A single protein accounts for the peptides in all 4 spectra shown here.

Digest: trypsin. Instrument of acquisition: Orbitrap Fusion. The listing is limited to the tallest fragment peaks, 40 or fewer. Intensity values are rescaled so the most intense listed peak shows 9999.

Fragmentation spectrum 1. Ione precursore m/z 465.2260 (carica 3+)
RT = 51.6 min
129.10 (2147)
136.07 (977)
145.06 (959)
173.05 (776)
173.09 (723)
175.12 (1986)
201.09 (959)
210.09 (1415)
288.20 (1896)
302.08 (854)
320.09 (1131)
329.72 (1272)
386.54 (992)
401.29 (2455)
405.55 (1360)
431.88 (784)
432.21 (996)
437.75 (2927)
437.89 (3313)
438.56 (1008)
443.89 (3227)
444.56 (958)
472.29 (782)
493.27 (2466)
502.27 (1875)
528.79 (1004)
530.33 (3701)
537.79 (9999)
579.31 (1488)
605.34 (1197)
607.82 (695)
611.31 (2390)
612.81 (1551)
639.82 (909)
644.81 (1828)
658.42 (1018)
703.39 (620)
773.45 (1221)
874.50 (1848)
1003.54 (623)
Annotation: 145.06 [a2]; 173.05 [b2]; 173.09 [internal-AE-CO]; 175.12 [y1]; 201.09 [internal-AE]; 288.20 [y2]; 302.08 [b3-H2O]; 320.09 [b3]; 329.72 [y5++]; 401.29 [y3]; 437.75 [y7++]; 443.89 [precursor-CH4SO+++]; 493.27 [y8-H2O++]; 502.27 [y8++]; 528.79 [y9-H2O++]; 530.33 [y4]; 537.79 [y9++]; 579.31 [y10-CH4SO++]; 607.82 [y11-CH4SO++]; 611.31 [y10++]; 639.82 [y11++]; 658.42 [y5]; 773.45 [y6]; 874.50 [y7]; 1003.54 [y8]
Leading candidate: DGM[Oxidation]AETDKEILR (confidence 0.99)

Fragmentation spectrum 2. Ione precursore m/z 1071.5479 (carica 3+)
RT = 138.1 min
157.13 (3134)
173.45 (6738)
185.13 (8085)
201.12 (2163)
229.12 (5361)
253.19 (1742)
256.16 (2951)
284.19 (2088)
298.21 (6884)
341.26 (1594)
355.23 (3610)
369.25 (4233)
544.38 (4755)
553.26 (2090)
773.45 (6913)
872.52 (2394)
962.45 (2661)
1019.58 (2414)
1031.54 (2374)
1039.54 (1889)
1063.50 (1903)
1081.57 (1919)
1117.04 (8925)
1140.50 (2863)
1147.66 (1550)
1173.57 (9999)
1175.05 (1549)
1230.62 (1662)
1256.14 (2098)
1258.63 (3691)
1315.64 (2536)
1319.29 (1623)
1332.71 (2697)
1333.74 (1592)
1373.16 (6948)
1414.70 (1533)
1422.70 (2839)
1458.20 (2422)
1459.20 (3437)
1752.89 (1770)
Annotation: 157.13 [a2]; 185.13 [b2]; 256.16 [internal-ALA]; 284.19 [internal-LAV]; 298.21 [b3]; 341.26 [a4]; 355.23 [internal-ALAV]; 369.25 [b4]; 544.38 [y5]; 773.45 [y8]; 872.52 [y9]; 1019.58 [y10]; 1117.04 [y20++]; 1147.66 [y11]; 1173.57 [y21++]; 1258.63 [y23++]; 1315.64 [y24++]; 1373.16 [y25++]; 1422.70 [y26++]; 1458.20 [y27++]; 1752.89 [y16]
Leading candidate: IALAVDNGILGYEMYQEGQQFVGGDGIVKK (confidence 0.99)

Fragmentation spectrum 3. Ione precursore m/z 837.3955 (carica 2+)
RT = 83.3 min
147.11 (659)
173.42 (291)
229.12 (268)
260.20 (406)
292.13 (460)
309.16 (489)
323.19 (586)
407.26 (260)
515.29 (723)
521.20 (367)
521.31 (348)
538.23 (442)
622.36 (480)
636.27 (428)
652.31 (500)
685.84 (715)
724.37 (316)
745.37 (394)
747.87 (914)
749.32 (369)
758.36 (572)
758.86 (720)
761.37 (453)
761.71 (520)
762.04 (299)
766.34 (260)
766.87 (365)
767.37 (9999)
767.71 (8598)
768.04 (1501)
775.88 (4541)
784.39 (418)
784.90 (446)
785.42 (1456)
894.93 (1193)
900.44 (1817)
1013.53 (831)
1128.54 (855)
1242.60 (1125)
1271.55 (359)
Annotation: 147.11 [y1]; 260.20 [y2]; 407.26 [y3]; 521.31 [y4]; 622.36 [y5]; 685.84 [y11++]; 785.42 [y6]; 900.44 [y7]; 1013.53 [y8]; 1128.54 [y9]; 1242.60 [y10]
Leading candidate: [Acetyl]-M[Oxidation]NKNDIDYTNFIK (confidence 0.99)

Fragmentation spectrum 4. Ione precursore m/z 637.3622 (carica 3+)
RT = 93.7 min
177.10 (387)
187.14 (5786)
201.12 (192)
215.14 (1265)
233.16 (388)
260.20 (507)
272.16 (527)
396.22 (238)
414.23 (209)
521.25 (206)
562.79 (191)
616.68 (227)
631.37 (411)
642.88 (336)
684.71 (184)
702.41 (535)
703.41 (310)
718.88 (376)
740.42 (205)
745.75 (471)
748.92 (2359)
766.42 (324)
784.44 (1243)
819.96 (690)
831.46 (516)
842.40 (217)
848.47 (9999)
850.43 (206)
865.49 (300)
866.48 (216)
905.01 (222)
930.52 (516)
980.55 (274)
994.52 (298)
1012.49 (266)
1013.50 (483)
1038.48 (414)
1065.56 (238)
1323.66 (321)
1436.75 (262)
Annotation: 187.14 [y3++]; 215.14 [b2]; 260.20 [y2]; 272.16 [b3]; 396.22 [b5-H2O]; 414.23 [b5]; 631.37 [y6]; 642.88 [y12++]; 702.41 [y7]; 740.42 [y14-NH3++]; 748.92 [y14++]; 784.44 [y15++]; 819.96 [y16++]; 831.46 [y8]; 848.47 [y17++]; 905.01 [y18++]; 930.52 [y9]; 980.55 [b10]
Leading candidate: TLGAAPDRVVVEASGNIIK (confidence 0.99)

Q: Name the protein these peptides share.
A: UPF0597 protein ABID13_002835 (ABID13_002835, A0A3E2VS49, Enterocloster citroniae).

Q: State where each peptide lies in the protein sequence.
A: MNKNDIDYTNFIK (1-13), TLGAAPDRVVVEASGNIIK (41-59), IALAVDNGILGYEMYQEGQQFVGGDGIVKK (373-402), DGMAETDKEILR (417-428).

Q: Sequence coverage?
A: Of the 433 residues in the protein, the peptides cover 74, or 17%.